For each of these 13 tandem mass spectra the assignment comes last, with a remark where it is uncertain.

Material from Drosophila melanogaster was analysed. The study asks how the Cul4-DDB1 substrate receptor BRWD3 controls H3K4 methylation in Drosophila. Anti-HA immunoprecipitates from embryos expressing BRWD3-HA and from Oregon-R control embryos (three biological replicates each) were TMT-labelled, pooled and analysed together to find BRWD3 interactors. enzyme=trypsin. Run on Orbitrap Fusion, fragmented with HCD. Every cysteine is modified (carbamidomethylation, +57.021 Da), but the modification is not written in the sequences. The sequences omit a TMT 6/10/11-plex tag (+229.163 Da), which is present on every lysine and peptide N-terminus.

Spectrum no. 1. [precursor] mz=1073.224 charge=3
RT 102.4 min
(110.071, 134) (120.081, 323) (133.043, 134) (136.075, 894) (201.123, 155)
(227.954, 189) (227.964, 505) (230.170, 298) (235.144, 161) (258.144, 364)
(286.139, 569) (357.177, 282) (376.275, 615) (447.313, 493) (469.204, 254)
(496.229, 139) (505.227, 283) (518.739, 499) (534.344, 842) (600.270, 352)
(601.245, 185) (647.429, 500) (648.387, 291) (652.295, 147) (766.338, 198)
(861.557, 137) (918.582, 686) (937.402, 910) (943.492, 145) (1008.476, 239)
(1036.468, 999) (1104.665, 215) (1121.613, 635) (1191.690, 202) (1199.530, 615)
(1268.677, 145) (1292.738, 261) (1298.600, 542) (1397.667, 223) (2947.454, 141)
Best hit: CDFNGNVYVVDNSLVTSWGTLLSAK
Probability correct: 0.99
Theoretical neutral mass: 3216.6531 Da
Bonds covered: 18 of 24
Observed mass: 3216.650 Da
Matched peaks: y1+ = 376.275, y2+ = 447.313, y3+ = 534.344, y4+ = 647.429, y6+ = 861.557, y7+ = 918.582, y8+ = 1104.665, y9+ = 1191.690, y10+ = 1292.738, y24+++ = 943.492, b2+ = 505.227, b3+ = 652.295, b4+ = 766.338, b6+ = 937.402, b7+ = 1036.468, b8+ = 1199.530, b9+ = 1298.600, b10+ = 1397.667, a7+ = 1008.476, int SL = 201.123, Imm-F = 120.081, Imm-C(cam) = 133.043, Imm-Y = 136.075, cleaved tag = 230.170

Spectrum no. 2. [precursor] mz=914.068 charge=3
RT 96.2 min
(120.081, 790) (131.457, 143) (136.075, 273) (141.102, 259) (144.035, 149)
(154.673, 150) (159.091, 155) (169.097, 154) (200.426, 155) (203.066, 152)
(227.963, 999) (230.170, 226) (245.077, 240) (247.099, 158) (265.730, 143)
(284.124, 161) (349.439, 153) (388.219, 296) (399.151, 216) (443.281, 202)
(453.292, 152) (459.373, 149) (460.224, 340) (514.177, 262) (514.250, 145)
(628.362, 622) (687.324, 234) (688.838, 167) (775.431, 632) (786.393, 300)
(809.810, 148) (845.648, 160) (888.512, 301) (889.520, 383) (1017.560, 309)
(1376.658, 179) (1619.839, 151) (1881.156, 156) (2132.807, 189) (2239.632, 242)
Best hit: NVANFLEENDLFVPADDDDDED
Probability correct: 0.60
Observed mass: 2739.182 Da
Matched peaks: b2+ = 443.281, b4+ = 628.362, b5+ = 775.431, b6+ = 888.512, b7+ = 1017.560, y2-H2O+ = 245.077, int PAD = 284.124, int PADD = 399.151, int PADDD = 514.177, Imm-F = 120.081, cleaved tag = 230.170

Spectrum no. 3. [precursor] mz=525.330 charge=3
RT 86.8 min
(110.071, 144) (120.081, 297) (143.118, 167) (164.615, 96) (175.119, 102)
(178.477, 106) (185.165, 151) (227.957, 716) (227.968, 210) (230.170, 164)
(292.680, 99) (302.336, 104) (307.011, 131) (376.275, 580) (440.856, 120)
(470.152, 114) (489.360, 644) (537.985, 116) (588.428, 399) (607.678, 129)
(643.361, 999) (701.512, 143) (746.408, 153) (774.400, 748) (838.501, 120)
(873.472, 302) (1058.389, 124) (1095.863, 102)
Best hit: NIGEMVLVLK
Probability correct: 0.99
Theoretical neutral mass: 1572.9679 Da
Bonds covered: 6 of 9
Observed mass: 1572.968 Da
Matched peaks: y1+ = 376.275, y2+ = 489.360, y3+ = 588.428, y4+ = 701.512, b4+ = 643.361, b5+ = 774.400, b6+ = 873.472, a5+ = 746.408, cleaved tag = 230.170

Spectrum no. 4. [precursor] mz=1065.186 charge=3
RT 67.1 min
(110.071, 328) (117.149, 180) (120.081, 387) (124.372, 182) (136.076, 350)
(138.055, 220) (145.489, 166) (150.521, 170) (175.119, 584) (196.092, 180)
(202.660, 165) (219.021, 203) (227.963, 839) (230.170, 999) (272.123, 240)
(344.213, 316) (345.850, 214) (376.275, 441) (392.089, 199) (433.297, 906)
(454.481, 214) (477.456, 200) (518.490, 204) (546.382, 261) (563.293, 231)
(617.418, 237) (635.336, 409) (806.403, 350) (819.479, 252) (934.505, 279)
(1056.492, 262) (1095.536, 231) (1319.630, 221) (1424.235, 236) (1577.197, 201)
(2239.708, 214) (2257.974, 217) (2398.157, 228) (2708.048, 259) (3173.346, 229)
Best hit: NAGYGGGYSGSFGAGVDGASAQVDDSALGK
Probability correct: 0.90
Theoretical neutral mass: 3192.5365 Da
Bonds covered: 10 of 29
Observed mass: 3192.536 Da
Matched peaks: y1+ = 376.275, y2+ = 433.297, y3+ = 546.382, y4+ = 617.418, y6+ = 819.479, y7+ = 934.505, b1+ = 344.213, b4+ = 635.336, b7+ = 806.403, b9+ = 1056.492, int GVD = 272.123, Imm-F = 120.081, Imm-Y = 136.076, cleaved tag = 230.170

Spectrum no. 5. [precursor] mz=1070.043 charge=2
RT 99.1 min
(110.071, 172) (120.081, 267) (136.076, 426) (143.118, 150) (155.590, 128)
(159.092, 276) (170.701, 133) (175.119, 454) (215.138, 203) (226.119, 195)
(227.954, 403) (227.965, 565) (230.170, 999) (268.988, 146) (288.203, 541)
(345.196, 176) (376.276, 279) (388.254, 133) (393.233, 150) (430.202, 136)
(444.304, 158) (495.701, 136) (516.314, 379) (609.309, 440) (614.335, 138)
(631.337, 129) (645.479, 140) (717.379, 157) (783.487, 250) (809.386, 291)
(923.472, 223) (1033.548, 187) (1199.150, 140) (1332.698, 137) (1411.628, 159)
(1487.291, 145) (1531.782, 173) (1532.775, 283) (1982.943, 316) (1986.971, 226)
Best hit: YTDAELWSALEDVELR
Probability correct: 0.90
Theoretical neutral mass: 2138.0735 Da
Bonds covered: 7 of 15
Observed mass: 2138.071 Da
Matched peaks: y1+ = 175.119, y2+ = 288.203, y4+ = 516.314, y5+ = 631.337, b1+ = 393.233, b3+ = 609.309, b5+ = 809.386, Imm-Y = 136.076, Imm-W = 159.092, cleaved tag = 230.170

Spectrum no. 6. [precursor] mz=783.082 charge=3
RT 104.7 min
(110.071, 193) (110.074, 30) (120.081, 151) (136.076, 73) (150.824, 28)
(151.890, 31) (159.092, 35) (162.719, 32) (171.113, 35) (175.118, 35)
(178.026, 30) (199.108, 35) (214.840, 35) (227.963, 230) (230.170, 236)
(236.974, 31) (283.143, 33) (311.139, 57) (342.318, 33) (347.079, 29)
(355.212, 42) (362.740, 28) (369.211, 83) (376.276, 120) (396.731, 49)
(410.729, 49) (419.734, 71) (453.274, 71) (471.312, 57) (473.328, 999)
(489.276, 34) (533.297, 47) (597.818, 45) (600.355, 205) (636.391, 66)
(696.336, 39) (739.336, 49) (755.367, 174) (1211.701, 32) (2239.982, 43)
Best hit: QLEHTLNEFEQLFLNSR
Probability correct: 0.99
Theoretical neutral mass: 2346.2171 Da
Bonds covered: 8 of 16
Observed mass: 2346.224 Da
Matched peaks: y1+ = 175.118, y4+ = 489.276, b2+ = 471.312, b3+ = 600.355, b4++ = 369.211, b5++ = 419.734, b7++ = 533.297, b8++ = 597.818, b5-H2O++ = 410.729, Imm-H = 110.071, Imm-F = 120.081, cleaved tag = 230.170

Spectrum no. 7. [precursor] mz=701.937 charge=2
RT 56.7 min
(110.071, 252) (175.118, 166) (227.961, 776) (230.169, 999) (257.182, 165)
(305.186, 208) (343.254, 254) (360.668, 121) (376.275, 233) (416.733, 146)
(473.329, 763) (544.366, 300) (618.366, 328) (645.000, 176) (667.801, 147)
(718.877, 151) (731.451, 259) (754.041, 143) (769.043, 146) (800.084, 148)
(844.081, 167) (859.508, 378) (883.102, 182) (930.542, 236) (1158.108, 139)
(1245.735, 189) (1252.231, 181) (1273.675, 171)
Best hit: LSSTLQAPK
Probability correct: 0.99
Theoretical neutral mass: 1401.8597 Da
Bonds covered: 6 of 8
Observed mass: 1401.859 Da
Matched peaks: y1+ = 376.275, y2+ = 473.329, y3+ = 544.366, b1+ = 343.254, b4+ = 618.366, b5+ = 731.451, b6+ = 859.508, b7+ = 930.542, cleaved tag = 230.169

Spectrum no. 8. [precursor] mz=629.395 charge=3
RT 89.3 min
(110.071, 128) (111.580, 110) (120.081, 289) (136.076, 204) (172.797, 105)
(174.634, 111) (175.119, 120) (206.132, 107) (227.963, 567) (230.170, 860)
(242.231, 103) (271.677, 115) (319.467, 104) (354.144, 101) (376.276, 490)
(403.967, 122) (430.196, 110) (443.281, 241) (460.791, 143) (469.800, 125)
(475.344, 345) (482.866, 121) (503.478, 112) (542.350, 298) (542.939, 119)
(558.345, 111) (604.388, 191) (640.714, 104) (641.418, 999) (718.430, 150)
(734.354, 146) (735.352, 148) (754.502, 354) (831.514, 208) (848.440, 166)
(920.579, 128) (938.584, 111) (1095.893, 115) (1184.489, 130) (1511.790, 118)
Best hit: NVVVLTTVLNEVK
Probability correct: 0.99
Theoretical neutral mass: 1885.1654 Da
Bonds covered: 9 of 12
Observed mass: 1885.163 Da
Matched peaks: y1+ = 376.276, y2+ = 475.344, y3+ = 604.388, y4+ = 718.430, y5+ = 831.514, b2+ = 443.281, b3+ = 542.350, b4+ = 641.418, b5+ = 754.502, b7-H2O+ = 938.584, cleaved tag = 230.170

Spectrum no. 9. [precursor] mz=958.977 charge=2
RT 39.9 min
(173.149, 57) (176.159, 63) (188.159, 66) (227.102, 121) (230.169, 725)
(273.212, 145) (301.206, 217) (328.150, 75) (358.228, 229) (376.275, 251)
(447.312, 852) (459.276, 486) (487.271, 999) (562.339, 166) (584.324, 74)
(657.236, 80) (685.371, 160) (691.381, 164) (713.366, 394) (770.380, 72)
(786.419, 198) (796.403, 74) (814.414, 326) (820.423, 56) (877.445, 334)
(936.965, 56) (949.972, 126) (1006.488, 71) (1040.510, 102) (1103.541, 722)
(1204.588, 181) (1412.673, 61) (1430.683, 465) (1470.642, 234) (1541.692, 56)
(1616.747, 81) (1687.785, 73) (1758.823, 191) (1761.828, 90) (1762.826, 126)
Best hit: AGEPETPEGEEDAK
Probability correct: 0.99
Theoretical neutral mass: 1915.9417 Da
Bonds covered: 13 of 13
Observed mass: 1915.939 Da
Matched peaks: y1+ = 376.275, y2+ = 447.312, y3+ = 562.339, y4+ = 691.381, y5+ = 820.423, y6+ = 877.445, y7+ = 1006.488, y8+ = 1103.541, y9+ = 1204.588, y11+ = 1430.683, y13+ = 1616.747, b1+ = 301.206, b2+ = 358.228, b3+ = 487.271, b4+ = 584.324, b5+ = 713.366, b6+ = 814.414, b8+ = 1040.510, b12+ = 1470.642, b13+ = 1541.692, y11-H2O+ = 1412.673, b6-H2O+ = 796.403, a1+ = 273.212, a3+ = 459.276, a5+ = 685.371, a6+ = 786.419, prec-H2O++ = 949.972, int EP = 227.102, int PET = 328.150, int PEGEED = 657.236, cleaved tag = 230.169

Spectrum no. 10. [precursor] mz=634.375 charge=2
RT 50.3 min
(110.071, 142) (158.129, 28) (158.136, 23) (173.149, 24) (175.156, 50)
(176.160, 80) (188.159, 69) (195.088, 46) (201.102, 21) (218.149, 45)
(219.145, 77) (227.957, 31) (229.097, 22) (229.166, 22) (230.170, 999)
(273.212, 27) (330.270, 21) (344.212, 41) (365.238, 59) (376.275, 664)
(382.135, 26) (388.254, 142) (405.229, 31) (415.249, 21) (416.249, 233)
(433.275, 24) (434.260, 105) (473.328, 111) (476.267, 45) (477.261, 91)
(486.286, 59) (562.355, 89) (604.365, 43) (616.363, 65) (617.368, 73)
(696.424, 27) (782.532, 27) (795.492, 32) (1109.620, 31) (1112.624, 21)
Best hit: ASVGSNFK
Probability correct: 0.60
Observed mass: 1266.735 Da
Matched peaks: y1+ = 376.275, a1+ = 273.212, cleaved tag = 230.170

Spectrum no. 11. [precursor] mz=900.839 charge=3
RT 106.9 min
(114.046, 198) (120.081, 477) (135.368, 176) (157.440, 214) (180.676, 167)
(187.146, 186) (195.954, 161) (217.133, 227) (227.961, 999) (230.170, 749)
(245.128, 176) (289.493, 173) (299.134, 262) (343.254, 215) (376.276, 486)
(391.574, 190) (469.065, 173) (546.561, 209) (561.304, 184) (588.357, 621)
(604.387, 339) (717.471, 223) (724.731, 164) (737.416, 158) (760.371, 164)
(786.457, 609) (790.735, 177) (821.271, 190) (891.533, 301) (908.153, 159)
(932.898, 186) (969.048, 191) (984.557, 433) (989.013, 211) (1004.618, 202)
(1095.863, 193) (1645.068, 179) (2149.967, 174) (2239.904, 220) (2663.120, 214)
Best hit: LSSAPTPTPSNPFAVLSSLIDK
Probability correct: 0.90
Theoretical neutral mass: 2699.5151 Da
Bonds covered: 9 of 21
Observed mass: 2699.495 Da
Matched peaks: y1+ = 376.276, y3+ = 604.387, y4+ = 717.471, y6+ = 891.533, y7+ = 1004.618, b1+ = 343.254, b4+ = 588.357, b6+ = 786.457, b8+ = 984.557, int PSN = 299.134, Imm-F = 120.081, cleaved tag = 230.170

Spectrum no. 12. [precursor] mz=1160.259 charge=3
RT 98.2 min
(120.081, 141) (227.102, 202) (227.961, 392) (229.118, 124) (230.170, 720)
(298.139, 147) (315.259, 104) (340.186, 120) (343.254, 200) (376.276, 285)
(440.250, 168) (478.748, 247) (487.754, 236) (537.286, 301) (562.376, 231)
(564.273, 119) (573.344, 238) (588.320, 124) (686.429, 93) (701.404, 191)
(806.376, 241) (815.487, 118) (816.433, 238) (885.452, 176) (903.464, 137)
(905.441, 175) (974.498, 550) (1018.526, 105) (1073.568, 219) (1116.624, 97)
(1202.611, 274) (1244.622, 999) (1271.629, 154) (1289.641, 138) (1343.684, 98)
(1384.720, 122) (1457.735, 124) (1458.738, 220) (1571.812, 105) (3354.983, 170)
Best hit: QTEIDSAVESLANSSFINVPEIVNQSGTSGR
Probability correct: 0.99
Theoretical neutral mass: 3477.7426 Da
Bonds covered: 15 of 30
Observed mass: 3477.755 Da
Matched peaks: y6+ = 564.273, y8+ = 806.376, y9+ = 905.441, y10+ = 1018.526, y12+ = 1244.622, y13+ = 1343.684, y14+ = 1457.735, b3+ = 588.320, b4+ = 701.404, b5+ = 816.433, b6+ = 903.464, b7+ = 974.498, b8+ = 1073.568, b9+ = 1202.611, b10+ = 1289.641, b6-H2O+ = 885.452, b10-H2O+ = 1271.629, b11-H2O+ = 1384.720, int PE = 227.102, int ID = 229.118, int PEI = 340.186, Imm-F = 120.081, cleaved tag = 230.170

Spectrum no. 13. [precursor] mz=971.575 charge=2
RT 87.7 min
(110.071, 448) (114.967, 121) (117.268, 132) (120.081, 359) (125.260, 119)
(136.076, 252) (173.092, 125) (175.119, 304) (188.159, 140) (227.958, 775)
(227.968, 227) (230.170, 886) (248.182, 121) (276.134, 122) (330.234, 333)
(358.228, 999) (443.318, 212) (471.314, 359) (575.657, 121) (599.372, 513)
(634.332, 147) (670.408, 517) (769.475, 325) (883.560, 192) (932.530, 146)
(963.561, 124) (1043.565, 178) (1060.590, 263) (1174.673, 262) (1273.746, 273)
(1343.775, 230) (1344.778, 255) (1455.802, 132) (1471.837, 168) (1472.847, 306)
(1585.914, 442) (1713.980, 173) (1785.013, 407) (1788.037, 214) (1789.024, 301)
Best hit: QIQAVIQAGIFQQLR
Probability correct: 0.99
Theoretical neutral mass: 1941.1363 Da
Bonds covered: 8 of 14
Observed mass: 1941.135 Da
Matched peaks: y1+ = 175.119, y8+ = 932.530, y9+ = 1060.590, y12+ = 1343.775, y13+ = 1471.837, b1+ = 358.228, b2+ = 471.314, b3+ = 599.372, b4+ = 670.408, b5+ = 769.475, y9-NH3+ = 1043.565, a1+ = 330.234, a2+ = 443.318, int FQ = 276.134, Imm-F = 120.081, cleaved tag = 230.170, y12+ 13C = 1344.778